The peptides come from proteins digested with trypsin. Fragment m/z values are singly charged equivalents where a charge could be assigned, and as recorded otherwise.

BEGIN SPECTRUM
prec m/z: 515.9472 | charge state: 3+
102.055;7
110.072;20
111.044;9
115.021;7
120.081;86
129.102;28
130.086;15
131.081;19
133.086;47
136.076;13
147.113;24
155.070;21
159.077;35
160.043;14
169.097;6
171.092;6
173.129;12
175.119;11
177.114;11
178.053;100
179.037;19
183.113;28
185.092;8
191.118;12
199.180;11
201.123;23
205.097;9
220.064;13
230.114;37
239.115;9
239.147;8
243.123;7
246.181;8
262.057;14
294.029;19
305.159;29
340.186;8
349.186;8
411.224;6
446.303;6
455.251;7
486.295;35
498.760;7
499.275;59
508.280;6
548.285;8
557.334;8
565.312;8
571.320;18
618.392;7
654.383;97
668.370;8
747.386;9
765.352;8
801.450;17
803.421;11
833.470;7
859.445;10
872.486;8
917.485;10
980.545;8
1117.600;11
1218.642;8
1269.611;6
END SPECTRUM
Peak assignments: 147.113 y1, 246.181 y2, 446.303 y4, 618.392 y6, 833.470 y8, 980.545 y9, 1117.600 y10, 1218.642 y11, 129.102 y1-18, 130.086 y1-17, 411.224 b4-18, 548.285 b5-18, 102.055 a1, 201.123 a2, 110.072 immonium H, 120.081 immonium F
Possible sequences:
- EVVTHFNTTASLVK (confident, 99%)
Chemical formula: C69H112N18O22 | Theoretical neutral mass: 1544.8199 Da | Precursor mass error: -0.1 ppm | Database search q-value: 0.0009 | Observed mass: 1544.820 Da